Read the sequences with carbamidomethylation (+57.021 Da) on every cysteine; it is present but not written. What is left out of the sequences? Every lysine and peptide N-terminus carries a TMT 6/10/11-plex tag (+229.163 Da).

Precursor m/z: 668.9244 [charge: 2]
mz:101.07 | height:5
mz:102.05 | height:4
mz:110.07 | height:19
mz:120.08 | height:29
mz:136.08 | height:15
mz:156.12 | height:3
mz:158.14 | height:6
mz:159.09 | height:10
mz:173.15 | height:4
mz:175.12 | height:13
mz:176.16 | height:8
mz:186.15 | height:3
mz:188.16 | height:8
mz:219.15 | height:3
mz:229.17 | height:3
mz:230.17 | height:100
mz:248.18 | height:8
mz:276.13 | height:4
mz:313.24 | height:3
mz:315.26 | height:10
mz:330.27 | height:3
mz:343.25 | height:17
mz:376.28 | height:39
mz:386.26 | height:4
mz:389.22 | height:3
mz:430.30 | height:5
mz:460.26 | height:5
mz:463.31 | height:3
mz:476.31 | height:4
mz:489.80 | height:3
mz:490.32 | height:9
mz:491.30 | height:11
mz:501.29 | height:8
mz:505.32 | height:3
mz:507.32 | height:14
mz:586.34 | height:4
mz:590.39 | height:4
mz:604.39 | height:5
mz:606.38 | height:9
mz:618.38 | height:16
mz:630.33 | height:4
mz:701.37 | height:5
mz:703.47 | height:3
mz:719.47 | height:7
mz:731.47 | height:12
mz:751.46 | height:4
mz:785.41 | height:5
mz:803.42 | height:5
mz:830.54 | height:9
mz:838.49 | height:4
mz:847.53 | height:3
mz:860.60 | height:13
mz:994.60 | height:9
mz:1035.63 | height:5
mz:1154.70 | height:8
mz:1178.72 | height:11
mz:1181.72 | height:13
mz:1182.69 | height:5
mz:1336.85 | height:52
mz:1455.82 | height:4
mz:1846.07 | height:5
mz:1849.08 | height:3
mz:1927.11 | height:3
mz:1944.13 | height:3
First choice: LFQLVMK 99%
Elemental formula: C58[13C]8H111N11[15N]2O13S | Calculated mass: 1335.8354 Da | Precursor error: -0.9 ppm | Explained intensity: 56% | Protein match: WD repeat-containing protein 47 (WDR47, O94967) | Organism: Homo sapiens | Measured neutral mass: 1335.834 Da
Annotated peaks: {"y1": 376.28, "y2": 507.32, "y3": 606.38, "y4": 719.47, "y5": 847.53, "y6": 994.60, "b1": 343.25, "b2": 490.32, "b3": 618.38, "b4": 731.47, "b5": 830.54, "a1": 315.26, "a3": 590.39, "a4": 703.47, "p": 1336.85, "internal FQL": 389.22, "imm(Q)": 101.07, "imm(F)": 120.08, "tag ion": 230.17}

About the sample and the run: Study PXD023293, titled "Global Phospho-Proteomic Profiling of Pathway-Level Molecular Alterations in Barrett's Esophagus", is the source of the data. Species sampled: Homo sapiens. Recorded for this sample: material: esophageal biopsy; multiplexed: Barrett's esophagus, paired adjacent normal and non-Barrett's control biopsies. Digestion enzyme: trypsin. Data acquired on Q Exactive HF-X. Processing: isotope clusters collapsed and converted to charge 1; other peaks left as measured.